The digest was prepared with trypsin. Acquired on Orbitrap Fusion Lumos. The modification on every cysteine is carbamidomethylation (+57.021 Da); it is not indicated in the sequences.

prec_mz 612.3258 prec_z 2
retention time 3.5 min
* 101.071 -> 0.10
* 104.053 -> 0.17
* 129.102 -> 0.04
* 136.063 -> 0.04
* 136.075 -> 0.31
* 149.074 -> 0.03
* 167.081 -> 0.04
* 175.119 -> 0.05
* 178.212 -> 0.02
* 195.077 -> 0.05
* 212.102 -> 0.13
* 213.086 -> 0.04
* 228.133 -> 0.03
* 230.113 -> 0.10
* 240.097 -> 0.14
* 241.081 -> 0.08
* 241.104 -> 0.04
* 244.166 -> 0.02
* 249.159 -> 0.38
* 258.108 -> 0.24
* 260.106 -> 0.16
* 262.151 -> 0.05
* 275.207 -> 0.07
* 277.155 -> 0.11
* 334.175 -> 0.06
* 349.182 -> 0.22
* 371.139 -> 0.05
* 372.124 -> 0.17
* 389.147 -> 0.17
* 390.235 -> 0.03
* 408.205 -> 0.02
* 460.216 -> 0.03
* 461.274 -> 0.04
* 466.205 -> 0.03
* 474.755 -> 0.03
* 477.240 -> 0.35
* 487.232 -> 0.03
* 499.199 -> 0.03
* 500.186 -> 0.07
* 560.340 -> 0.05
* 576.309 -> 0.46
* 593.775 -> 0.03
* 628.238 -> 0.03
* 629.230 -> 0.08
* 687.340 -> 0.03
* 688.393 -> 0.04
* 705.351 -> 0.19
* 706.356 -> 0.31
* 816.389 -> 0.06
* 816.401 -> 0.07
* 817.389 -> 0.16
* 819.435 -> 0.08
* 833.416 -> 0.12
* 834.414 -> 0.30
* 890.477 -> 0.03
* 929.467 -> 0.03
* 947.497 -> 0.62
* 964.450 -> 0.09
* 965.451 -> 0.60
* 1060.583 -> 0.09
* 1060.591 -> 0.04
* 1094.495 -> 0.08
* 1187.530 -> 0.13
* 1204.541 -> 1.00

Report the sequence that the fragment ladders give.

Precursor m/z = 612.3258, charge = 2+, neutral mass = 1222.637 Da.

y-ion ladder, read starting at the C-terminus, from H2O plus a proton (19.018):
y2 275.207: +256.189 = tentatively K + K
y3 390.235: +115.028 = D
y4 461.274: +71.039 = A
y5 560.340: +99.066 = V
y6 688.393: +128.053 = Q
y7 819.435: +131.042 = M
y8 890.477: +71.042 = A
y9 947.497: +57.020 = G
y10 1060.583: +113.086 = L/I
MH+ minus the last y ion: 163.06 = Y

b series, reading in from the N-terminus, initial value a proton (1.007):
b2 277.155: +276.148 = a gap that could be L/I + Y
b3 334.175: +57.020 = G
b ion 834.414: +500.239 = an open gap
Mass difference, last b ion to MH+ minus H2O: 371.22 = an open gap

Sequence with mass gaps: YLGAMQVAD(256.189 Da). L = Leu or Ile.

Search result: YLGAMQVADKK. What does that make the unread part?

KK accounts for the 256.189 gap (calc. 256.190).
Total: 1222.638 Da calculated, 1222.637 Da from the precursor.

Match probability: 0.99
Ions assigned:
275.207 y2+
390.235 y3+
461.274 y4+
560.340 y5+
688.393 y6+
819.435 y7+
890.477 y8+
947.497 y9+
1060.583 y10+
277.155 b2+
334.175 b3+
834.414 b8+
129.102 y1-H2O+
816.401 b8-H2O+
817.389 b8-NH3+
249.159 a2+
260.106 internal GAM
101.071 Imm-Q
104.053 Imm-M
136.075 Imm-Y